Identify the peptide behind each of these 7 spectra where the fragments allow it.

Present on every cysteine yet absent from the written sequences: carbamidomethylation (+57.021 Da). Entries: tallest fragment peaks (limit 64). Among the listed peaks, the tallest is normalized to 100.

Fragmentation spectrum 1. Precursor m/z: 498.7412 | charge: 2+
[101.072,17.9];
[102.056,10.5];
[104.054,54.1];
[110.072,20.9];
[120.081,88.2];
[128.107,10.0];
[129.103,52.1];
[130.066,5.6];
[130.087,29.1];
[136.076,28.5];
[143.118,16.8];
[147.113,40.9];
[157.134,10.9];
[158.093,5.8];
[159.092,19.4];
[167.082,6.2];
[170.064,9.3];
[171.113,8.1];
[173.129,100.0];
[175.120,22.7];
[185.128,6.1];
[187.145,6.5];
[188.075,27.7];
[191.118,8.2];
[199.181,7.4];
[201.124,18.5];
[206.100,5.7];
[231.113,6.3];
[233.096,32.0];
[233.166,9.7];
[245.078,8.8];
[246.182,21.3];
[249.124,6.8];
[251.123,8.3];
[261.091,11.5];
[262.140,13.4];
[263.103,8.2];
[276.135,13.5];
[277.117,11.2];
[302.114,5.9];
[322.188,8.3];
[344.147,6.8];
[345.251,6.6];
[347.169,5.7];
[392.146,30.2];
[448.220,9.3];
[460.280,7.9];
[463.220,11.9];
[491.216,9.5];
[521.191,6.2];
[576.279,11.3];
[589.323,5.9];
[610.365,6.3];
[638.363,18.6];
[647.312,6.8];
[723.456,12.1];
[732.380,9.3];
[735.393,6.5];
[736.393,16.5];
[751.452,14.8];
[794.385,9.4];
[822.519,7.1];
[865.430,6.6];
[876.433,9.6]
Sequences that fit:
#1 MEFEDVVK (prob. 99%)
Mods: none | Monoisotopic mass: 995.4634 Da | Protein's organism: Neurospora crassa
Assignments:
[101.072,17.9] "?";
[102.056,10.5] "E immonium";
[104.054,54.1] "M immonium";
[110.072,20.9] "?";
[120.081,88.2] "F immonium";
[128.107,10.0] "?";
[129.103,52.1] "y1-18";
[130.066,5.6] "?";
[130.087,29.1] "y1-17";
[136.076,28.5] "?";
[143.118,16.8] "?";
[147.113,40.9] "y1";
[157.134,10.9] "?";
[158.093,5.8] "?";
[159.092,19.4] "?";
[167.082,6.2] "?";
[170.064,9.3] "?";
[171.113,8.1] "?";
[173.129,100.0] "?";
[175.120,22.7] "?";
[185.128,6.1] "?";
[187.145,6.5] "?";
[188.075,27.7] "?";
[191.118,8.2] "?";
[199.181,7.4] "?";
[201.124,18.5] "?";
[206.100,5.7] "?";
[231.113,6.3] "?";
[233.096,32.0] "a2";
[233.166,9.7] "?";
[245.078,8.8] "?";
[246.182,21.3] "y2";
[249.124,6.8] "?";
[251.123,8.3] "?";
[261.091,11.5] "b2";
[262.140,13.4] "?";
[263.103,8.2] "?";
[276.135,13.5] "?";
[277.117,11.2] "?";
[302.114,5.9] "?";
[322.188,8.3] "?";
[344.147,6.8] "int(EDV)";
[345.251,6.6] "y3";
[347.169,5.7] "?";
[392.146,30.2] "int(FED)";
[448.220,9.3] "?";
[460.280,7.9] "y4";
[463.220,11.9] "?";
[491.216,9.5] "int(FEDV)";
[521.191,6.2] "int(EFED)";
[576.279,11.3] "?";
[589.323,5.9] "y5";
[610.365,6.3] "?";
[638.363,18.6] "?";
[647.312,6.8] "?";
[723.456,12.1] "?";
[732.380,9.3] "?";
[735.393,6.5] "?";
[736.393,16.5] "y6";
[751.452,14.8] "?";
[794.385,9.4] "?";
[822.519,7.1] "?";
[865.430,6.6] "y7";
[876.433,9.6] "?"

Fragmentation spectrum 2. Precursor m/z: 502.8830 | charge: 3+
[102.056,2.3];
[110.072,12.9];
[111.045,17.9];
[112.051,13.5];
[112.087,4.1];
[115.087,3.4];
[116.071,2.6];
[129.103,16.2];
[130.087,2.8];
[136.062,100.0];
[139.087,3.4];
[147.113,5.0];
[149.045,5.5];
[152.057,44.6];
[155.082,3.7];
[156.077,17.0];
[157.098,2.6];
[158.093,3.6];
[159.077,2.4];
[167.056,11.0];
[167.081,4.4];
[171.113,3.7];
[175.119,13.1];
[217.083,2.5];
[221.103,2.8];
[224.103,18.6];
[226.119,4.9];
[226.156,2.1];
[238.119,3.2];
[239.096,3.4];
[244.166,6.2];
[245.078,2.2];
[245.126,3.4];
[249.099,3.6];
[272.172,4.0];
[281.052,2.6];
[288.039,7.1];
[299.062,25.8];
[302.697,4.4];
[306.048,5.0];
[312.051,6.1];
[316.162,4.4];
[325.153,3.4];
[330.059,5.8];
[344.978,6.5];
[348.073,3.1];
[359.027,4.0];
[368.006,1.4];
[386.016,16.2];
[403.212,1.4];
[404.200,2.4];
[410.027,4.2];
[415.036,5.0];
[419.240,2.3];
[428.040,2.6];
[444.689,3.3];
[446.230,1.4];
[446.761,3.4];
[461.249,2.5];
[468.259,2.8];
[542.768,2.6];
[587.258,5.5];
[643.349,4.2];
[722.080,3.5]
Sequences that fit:
#1 S(+79.97)PGTPGTNKPNGYH (prob. 90%)
Mods: phosphorylation on S1 | Monoisotopic mass: 1505.6300 Da | Protein's organism: Neurospora crassa
Assignments:
[102.056,2.3] "?";
[110.072,12.9] "H immonium";
[111.045,17.9] "?";
[112.051,13.5] "?";
[112.087,4.1] "?";
[115.087,3.4] "?";
[116.071,2.6] "?";
[129.103,16.2] "?";
[130.087,2.8] "?";
[136.062,100.0] "?";
[139.087,3.4] "?";
[147.113,5.0] "?";
[149.045,5.5] "?";
[152.057,44.6] "?";
[155.082,3.7] "?";
[156.077,17.0] "y1";
[157.098,2.6] "?";
[158.093,3.6] "?";
[159.077,2.4] "?";
[167.056,11.0] "?";
[167.081,4.4] "b2-98";
[171.113,3.7] "?";
[175.119,13.1] "?";
[217.083,2.5] "?";
[221.103,2.8] "?";
[224.103,18.6] "b3-98";
[226.119,4.9] "?";
[226.156,2.1] "?";
[238.119,3.2] "?";
[239.096,3.4] "?";
[244.166,6.2] "?";
[245.078,2.2] "?";
[245.126,3.4] "?";
[249.099,3.6] "?";
[272.172,4.0] "?";
[281.052,2.6] "?";
[288.039,7.1] "?";
[299.062,25.8] "?";
[302.697,4.4] "?";
[306.048,5.0] "?";
[312.051,6.1] "?";
[316.162,4.4] "?";
[325.153,3.4] "b4-98";
[330.059,5.8] "?";
[344.978,6.5] "?";
[348.073,3.1] "?";
[359.027,4.0] "?";
[368.006,1.4] "?";
[386.016,16.2] "?";
[403.212,1.4] "?";
[404.200,2.4] "?";
[410.027,4.2] "?";
[415.036,5.0] "?";
[419.240,2.3] "?";
[428.040,2.6] "?";
[444.689,3.3] "?";
[446.230,1.4] "?";
[446.761,3.4] "?";
[461.249,2.5] "?";
[468.259,2.8] "?";
[542.768,2.6] "y10^2";
[587.258,5.5] "y5";
[643.349,4.2] "?";
[722.080,3.5] "?"

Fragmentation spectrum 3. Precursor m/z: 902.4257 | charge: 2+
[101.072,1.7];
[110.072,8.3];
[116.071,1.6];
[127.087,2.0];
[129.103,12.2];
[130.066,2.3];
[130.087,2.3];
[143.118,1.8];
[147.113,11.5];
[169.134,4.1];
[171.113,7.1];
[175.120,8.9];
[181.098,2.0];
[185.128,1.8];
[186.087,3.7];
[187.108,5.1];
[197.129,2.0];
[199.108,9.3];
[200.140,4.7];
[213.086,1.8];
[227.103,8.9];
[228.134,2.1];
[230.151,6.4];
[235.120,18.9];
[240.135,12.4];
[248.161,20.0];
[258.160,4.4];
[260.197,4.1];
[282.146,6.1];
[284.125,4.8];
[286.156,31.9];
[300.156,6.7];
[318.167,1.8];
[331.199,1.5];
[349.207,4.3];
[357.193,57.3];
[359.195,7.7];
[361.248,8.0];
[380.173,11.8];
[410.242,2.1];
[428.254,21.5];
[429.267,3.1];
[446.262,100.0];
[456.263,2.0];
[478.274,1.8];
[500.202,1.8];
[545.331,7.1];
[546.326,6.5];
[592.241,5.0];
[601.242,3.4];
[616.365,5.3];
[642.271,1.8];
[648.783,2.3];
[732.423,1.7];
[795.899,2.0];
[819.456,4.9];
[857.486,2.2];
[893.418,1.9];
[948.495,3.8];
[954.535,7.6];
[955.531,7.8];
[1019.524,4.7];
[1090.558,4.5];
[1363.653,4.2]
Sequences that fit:
#1 DVPEGSEAAESSVGQITK (prob. 90%)
Mods: none | Monoisotopic mass: 1802.8534 Da | Protein's organism: Neurospora crassa
Assignments:
[101.072,1.7] "Q immonium";
[110.072,8.3] "?";
[116.071,1.6] "?";
[127.087,2.0] "?";
[129.103,12.2] "y1-18";
[130.066,2.3] "?";
[130.087,2.3] "y1-17";
[143.118,1.8] "?";
[147.113,11.5] "y1";
[169.134,4.1] "?";
[171.113,7.1] "?";
[175.120,8.9] "?";
[181.098,2.0] "?";
[185.128,1.8] "?";
[186.087,3.7] "?";
[187.108,5.1] "a2";
[197.129,2.0] "?";
[199.108,9.3] "?";
[200.140,4.7] "?";
[213.086,1.8] "?";
[227.103,8.9] "?";
[228.134,2.1] "?";
[230.151,6.4] "y2-18";
[235.120,18.9] "?";
[240.135,12.4] "?";
[248.161,20.0] "y2";
[258.160,4.4] "?";
[260.197,4.1] "?";
[282.146,6.1] "?";
[284.125,4.8] "?";
[286.156,31.9] "?";
[300.156,6.7] "?";
[318.167,1.8] "?";
[331.199,1.5] "?";
[349.207,4.3] "?";
[357.193,57.3] "?";
[359.195,7.7] "?";
[361.248,8.0] "y3";
[380.173,11.8] "?";
[410.242,2.1] "?";
[428.254,21.5] "?";
[429.267,3.1] "?";
[446.262,100.0] "?";
[456.263,2.0] "?";
[478.274,1.8] "?";
[500.202,1.8] "?";
[545.331,7.1] "?";
[546.326,6.5] "y5";
[592.241,5.0] "?";
[601.242,3.4] "?";
[616.365,5.3] "?";
[642.271,1.8] "?";
[648.783,2.3] "?";
[732.423,1.7] "y7";
[795.899,2.0] "?";
[819.456,4.9] "y8";
[857.486,2.2] "?";
[893.418,1.9] "prec-18^2";
[948.495,3.8] "y9";
[954.535,7.6] "?";
[955.531,7.8] "?";
[1019.524,4.7] "y10";
[1090.558,4.5] "y11";
[1363.653,4.2] "y14"

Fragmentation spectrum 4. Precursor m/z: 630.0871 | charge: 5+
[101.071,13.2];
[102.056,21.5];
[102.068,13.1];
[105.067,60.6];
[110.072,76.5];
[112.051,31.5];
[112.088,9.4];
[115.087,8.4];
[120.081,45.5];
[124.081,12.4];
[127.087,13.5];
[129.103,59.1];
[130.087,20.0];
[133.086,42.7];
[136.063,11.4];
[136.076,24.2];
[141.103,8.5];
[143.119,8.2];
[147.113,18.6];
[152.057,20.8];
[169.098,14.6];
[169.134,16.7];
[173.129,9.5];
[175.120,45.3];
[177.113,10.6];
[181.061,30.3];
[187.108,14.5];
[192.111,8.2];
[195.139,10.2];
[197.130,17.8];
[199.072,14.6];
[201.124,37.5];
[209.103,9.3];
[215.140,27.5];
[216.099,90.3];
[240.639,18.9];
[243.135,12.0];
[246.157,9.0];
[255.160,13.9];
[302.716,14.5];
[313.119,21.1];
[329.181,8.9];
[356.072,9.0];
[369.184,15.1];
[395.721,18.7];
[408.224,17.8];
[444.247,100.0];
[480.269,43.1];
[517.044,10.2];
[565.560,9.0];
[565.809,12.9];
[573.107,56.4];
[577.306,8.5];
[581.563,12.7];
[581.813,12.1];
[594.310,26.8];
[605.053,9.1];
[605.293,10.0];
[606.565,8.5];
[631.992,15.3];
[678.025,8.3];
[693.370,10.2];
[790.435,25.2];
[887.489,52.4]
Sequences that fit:
#1 SQLENDQDYS(+79.97)PHREEHTIPPVNPHAR (prob. 75%)
#2 SQLENDQDY(+79.97)SPHREEHTIPPVNPHAR (prob. 10%)
#3 SQLENDQDYSPHREEHT(+79.97)IPPVNPHAR (prob. 5%)
The fragments leave the site open.
Protein's organism: Neurospora crassa
Assignments (first sequence):
[101.071,13.2] "Q immonium";
[102.056,21.5] "E immonium";
[102.068,13.1] "?";
[105.067,60.6] "?";
[110.072,76.5] "H immonium";
[112.051,31.5] "?";
[112.088,9.4] "R-17 immonium";
[115.087,8.4] "?";
[120.081,45.5] "?";
[124.081,12.4] "?";
[127.087,13.5] "?";
[129.103,59.1] "?";
[130.087,20.0] "?";
[133.086,42.7] "?";
[136.063,11.4] "?";
[136.076,24.2] "Y immonium";
[141.103,8.5] "?";
[143.119,8.2] "?";
[147.113,18.6] "?";
[152.057,20.8] "?";
[169.098,14.6] "?";
[169.134,16.7] "?";
[173.129,9.5] "?";
[175.120,45.3] "y1";
[177.113,10.6] "?";
[181.061,30.3] "?";
[187.108,14.5] "?";
[192.111,8.2] "y3^2";
[195.139,10.2] "?";
[197.130,17.8] "?";
[199.072,14.6] "b2-17";
[201.124,37.5] "?";
[209.103,9.3] "?";
[215.140,27.5] "?";
[216.099,90.3] "b2";
[240.639,18.9] "y4^2";
[243.135,12.0] "?";
[246.157,9.0] "y2";
[255.160,13.9] "?";
[302.716,14.5] "?";
[313.119,21.1] "?";
[329.181,8.9] "b3";
[356.072,9.0] "?";
[369.184,15.1] "?";
[395.721,18.7] "y7^2";
[408.224,17.8] "int(PPVN)";
[444.247,100.0] "y8^2";
[480.269,43.1] "y4";
[517.044,10.2] "?";
[565.560,9.0] "?";
[565.809,12.9] "?";
[573.107,56.4] "?";
[577.306,8.5] "?";
[581.563,12.7] "?";
[581.813,12.1] "?";
[594.310,26.8] "y5";
[605.053,9.1] "?";
[605.293,10.0] "?";
[606.565,8.5] "?";
[631.992,15.3] "?";
[678.025,8.3] "?";
[693.370,10.2] "?";
[790.435,25.2] "y7";
[887.489,52.4] "y8"

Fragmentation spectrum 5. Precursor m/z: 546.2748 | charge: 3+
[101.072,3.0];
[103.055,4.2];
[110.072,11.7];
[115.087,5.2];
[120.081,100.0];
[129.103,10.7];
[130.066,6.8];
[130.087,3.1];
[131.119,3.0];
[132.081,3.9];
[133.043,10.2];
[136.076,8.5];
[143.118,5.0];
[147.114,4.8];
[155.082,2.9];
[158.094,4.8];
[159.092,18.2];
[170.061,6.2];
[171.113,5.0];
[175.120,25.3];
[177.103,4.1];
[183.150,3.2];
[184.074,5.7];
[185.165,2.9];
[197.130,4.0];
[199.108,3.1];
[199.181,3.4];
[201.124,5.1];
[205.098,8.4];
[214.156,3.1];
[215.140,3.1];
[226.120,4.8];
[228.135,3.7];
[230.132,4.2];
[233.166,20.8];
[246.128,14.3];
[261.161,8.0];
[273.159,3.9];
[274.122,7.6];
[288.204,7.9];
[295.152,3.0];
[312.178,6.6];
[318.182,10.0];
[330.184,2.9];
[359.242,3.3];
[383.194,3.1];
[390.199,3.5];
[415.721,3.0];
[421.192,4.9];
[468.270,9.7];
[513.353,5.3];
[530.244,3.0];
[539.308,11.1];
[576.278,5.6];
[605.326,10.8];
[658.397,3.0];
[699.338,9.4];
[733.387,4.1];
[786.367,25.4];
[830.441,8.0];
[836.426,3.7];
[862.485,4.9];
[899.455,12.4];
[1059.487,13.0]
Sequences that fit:
#1 FGIFICLSCAGVHR (prob. 99%)
Mods: only the fixed ones | Monoisotopic mass: 1635.8014 Da | Protein's organism: Neurospora crassa
Assignments:
[101.072,3.0] "?";
[103.055,4.2] "?";
[110.072,11.7] "H immonium";
[115.087,5.2] "?";
[120.081,100.0] "F immonium";
[129.103,10.7] "?";
[130.066,6.8] "?";
[130.087,3.1] "?";
[131.119,3.0] "?";
[132.081,3.9] "?";
[133.043,10.2] "C(cam) immonium";
[136.076,8.5] "?";
[143.118,5.0] "int(GI-28)";
[147.114,4.8] "?";
[155.082,2.9] "?";
[158.094,4.8] "y1-17";
[159.092,18.2] "?";
[170.061,6.2] "?";
[171.113,5.0] "int(GI)";
[175.120,25.3] "y1";
[177.103,4.1] "a2";
[183.150,3.2] "?";
[184.074,5.7] "?";
[185.165,2.9] "?";
[197.130,4.0] "?";
[199.108,3.1] "?";
[199.181,3.4] "?";
[201.124,5.1] "int(LS)";
[205.098,8.4] "b2";
[214.156,3.1] "?";
[215.140,3.1] "?";
[226.120,4.8] "?";
[228.135,3.7] "int(AGV)";
[230.132,4.2] "?";
[233.166,20.8] "int(IF-28)";
[246.128,14.3] "int(IC-28)";
[261.161,8.0] "int(IF)";
[273.159,3.9] "?";
[274.122,7.6] "int(IC)";
[288.204,7.9] "?";
[295.152,3.0] "y2-17";
[312.178,6.6] "y2";
[318.182,10.0] "b3";
[330.184,2.9] "?";
[359.242,3.3] "?";
[383.194,3.1] "?";
[390.199,3.5] "?";
[415.721,3.0] "?";
[421.192,4.9] "int(FIC)";
[468.270,9.7] "y4";
[513.353,5.3] "?";
[530.244,3.0] "y9^2";
[539.308,11.1] "y5";
[576.278,5.6] "?";
[605.326,10.8] "?";
[658.397,3.0] "?";
[699.338,9.4] "y6";
[733.387,4.1] "?";
[786.367,25.4] "y7";
[830.441,8.0] "?";
[836.426,3.7] "?";
[862.485,4.9] "?";
[899.455,12.4] "y8";
[1059.487,13.0] "y9"

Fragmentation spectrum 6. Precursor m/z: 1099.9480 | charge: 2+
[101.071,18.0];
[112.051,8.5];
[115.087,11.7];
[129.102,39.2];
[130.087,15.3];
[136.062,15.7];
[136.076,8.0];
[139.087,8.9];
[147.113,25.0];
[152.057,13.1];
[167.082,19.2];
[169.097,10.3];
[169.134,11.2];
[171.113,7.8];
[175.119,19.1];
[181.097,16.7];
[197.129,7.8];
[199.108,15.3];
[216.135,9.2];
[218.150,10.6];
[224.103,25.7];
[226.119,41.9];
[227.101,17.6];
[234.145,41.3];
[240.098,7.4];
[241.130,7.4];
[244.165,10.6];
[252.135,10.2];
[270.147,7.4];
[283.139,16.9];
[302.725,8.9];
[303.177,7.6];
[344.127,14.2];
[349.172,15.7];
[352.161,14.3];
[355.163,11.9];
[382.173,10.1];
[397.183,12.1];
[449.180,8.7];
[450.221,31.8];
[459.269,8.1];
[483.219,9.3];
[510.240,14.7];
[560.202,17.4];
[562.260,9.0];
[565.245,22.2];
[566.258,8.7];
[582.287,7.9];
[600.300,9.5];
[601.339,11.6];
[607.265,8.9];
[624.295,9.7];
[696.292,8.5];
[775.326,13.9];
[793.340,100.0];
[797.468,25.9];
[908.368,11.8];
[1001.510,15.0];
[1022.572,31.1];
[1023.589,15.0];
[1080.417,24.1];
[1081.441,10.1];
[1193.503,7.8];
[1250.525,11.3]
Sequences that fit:
#1 SAS(+79.97)PGQNLNGLGDDPMDTDSK (prob. 85%)
#2 S(+79.97)ASPGQNLNGLGDDPMDTDSK (prob. 15%)
The fragments leave the site open.
Mods: phosphorylation on S3 | Monoisotopic mass: 2197.8835 Da | Protein's organism: Neurospora crassa
Assignments (first sequence):
[101.071,18.0] "Q immonium";
[112.051,8.5] "?";
[115.087,11.7] "?";
[129.102,39.2] "y1-18";
[130.087,15.3] "y1-17";
[136.062,15.7] "?";
[136.076,8.0] "?";
[139.087,8.9] "?";
[147.113,25.0] "y1";
[152.057,13.1] "?";
[167.082,19.2] "?";
[169.097,10.3] "?";
[169.134,11.2] "?";
[171.113,7.8] "?";
[175.119,19.1] "?";
[181.097,16.7] "?";
[197.129,7.8] "?";
[199.108,15.3] "?";
[216.135,9.2] "y2-18";
[218.150,10.6] "?";
[224.103,25.7] "?";
[226.119,41.9] "?";
[227.101,17.6] "?";
[234.145,41.3] "y2";
[240.098,7.4] "?";
[241.130,7.4] "?";
[244.165,10.6] "?";
[252.135,10.2] "?";
[270.147,7.4] "?";
[283.139,16.9] "int(PGQ)";
[302.725,8.9] "?";
[303.177,7.6] "?";
[344.127,14.2] "int(DPM)";
[349.172,15.7] "y3";
[352.161,14.3] "?";
[355.163,11.9] "?";
[382.173,10.1] "b5-98";
[397.183,12.1] "int(PGQN)";
[449.180,8.7] "?";
[450.221,31.8] "y4";
[459.269,8.1] "?";
[483.219,9.3] "?";
[510.240,14.7] "?";
[560.202,17.4] "int(PMDTD)";
[562.260,9.0] "?";
[565.245,22.2] "y5";
[566.258,8.7] "?";
[582.287,7.9] "?";
[600.300,9.5] "?";
[601.339,11.6] "?";
[607.265,8.9] "?";
[624.295,9.7] "?";
[696.292,8.5] "y6";
[775.326,13.9] "y7-18";
[793.340,100.0] "y7";
[797.468,25.9] "?";
[908.368,11.8] "y8";
[1001.510,15.0] "?";
[1022.572,31.1] "?";
[1023.589,15.0] "?";
[1080.417,24.1] "y10";
[1081.441,10.1] "?";
[1193.503,7.8] "y11";
[1250.525,11.3] "y12"

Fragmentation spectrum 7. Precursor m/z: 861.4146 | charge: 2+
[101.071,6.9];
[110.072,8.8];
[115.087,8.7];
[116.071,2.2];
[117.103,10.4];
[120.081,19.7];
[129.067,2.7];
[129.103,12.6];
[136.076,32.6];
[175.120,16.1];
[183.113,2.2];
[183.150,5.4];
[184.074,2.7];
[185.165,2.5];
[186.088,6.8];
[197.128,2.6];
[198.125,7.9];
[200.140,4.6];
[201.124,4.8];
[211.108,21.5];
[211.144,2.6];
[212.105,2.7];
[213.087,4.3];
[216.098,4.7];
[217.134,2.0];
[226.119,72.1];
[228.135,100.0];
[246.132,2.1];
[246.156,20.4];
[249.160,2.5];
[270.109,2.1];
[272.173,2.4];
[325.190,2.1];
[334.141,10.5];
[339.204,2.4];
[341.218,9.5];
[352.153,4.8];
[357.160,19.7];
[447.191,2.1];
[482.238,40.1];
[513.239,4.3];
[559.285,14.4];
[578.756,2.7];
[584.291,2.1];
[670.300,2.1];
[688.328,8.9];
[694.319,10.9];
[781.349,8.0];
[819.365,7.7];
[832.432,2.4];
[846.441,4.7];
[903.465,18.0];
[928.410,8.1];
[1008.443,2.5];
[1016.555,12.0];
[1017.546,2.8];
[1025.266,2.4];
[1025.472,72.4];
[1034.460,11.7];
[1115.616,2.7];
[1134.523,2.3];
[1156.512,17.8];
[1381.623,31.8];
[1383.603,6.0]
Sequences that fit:
#1 VQIPQMPFSPDGSYR (prob. 99%)
Mods: none | Monoisotopic mass: 1720.8243 Da | Protein's organism: Neurospora crassa
Assignments:
[101.071,6.9] "Q immonium";
[110.072,8.8] "?";
[115.087,8.7] "?";
[116.071,2.2] "?";
[117.103,10.4] "?";
[120.081,19.7] "F immonium";
[129.067,2.7] "?";
[129.103,12.6] "?";
[136.076,32.6] "Y immonium";
[175.120,16.1] "y1";
[183.113,2.2] "?";
[183.150,5.4] "int(IP-28)";
[184.074,2.7] "?";
[185.165,2.5] "?";
[186.088,6.8] "?";
[197.128,2.6] "?";
[198.125,7.9] "int(PQ-28)";
[200.140,4.6] "a2";
[201.124,4.8] "?";
[211.108,21.5] "b2-17";
[211.144,2.6] "int(IP)";
[212.105,2.7] "?";
[213.087,4.3] "int(PD)";
[216.098,4.7] "?";
[217.134,2.0] "?";
[226.119,72.1] "int(PQ)";
[228.135,100.0] "b2";
[246.132,2.1] "?";
[246.156,20.4] "?";
[249.160,2.5] "?";
[270.109,2.1] "int(PDG)";
[272.173,2.4] "?";
[325.190,2.1] "?";
[334.141,10.5] "?";
[339.204,2.4] "int(QIP)";
[341.218,9.5] "b3";
[352.153,4.8] "?";
[357.160,19.7] "int(PQM)";
[447.191,2.1] "int(FSPD)";
[482.238,40.1] "y4";
[513.239,4.3] "y9^2";
[559.285,14.4] "?";
[578.756,2.7] "y10^2";
[584.291,2.1] "?";
[670.300,2.1] "?";
[688.328,8.9] "?";
[694.319,10.9] "y6";
[781.349,8.0] "y7";
[819.365,7.7] "?";
[832.432,2.4] "?";
[846.441,4.7] "?";
[903.465,18.0] "?";
[928.410,8.1] "y8";
[1008.443,2.5] "y9-17";
[1016.555,12.0] "?";
[1017.546,2.8] "?";
[1025.266,2.4] "?";
[1025.472,72.4] "y9";
[1034.460,11.7] "?";
[1115.616,2.7] "?";
[1134.523,2.3] "?";
[1156.512,17.8] "y10";
[1381.623,31.8] "y12";
[1383.603,6.0] "?"

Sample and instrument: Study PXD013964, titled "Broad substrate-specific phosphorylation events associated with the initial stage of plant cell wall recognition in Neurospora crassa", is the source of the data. Organism(s): Neurospora crassa. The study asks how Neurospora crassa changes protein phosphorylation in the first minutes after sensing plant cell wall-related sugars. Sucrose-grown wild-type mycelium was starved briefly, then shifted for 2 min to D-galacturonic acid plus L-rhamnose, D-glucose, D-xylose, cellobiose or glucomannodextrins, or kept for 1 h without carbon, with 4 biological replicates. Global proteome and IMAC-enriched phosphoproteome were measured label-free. The proteins were cleaved with trypsin. The instrument in this experiment was Q Exactive.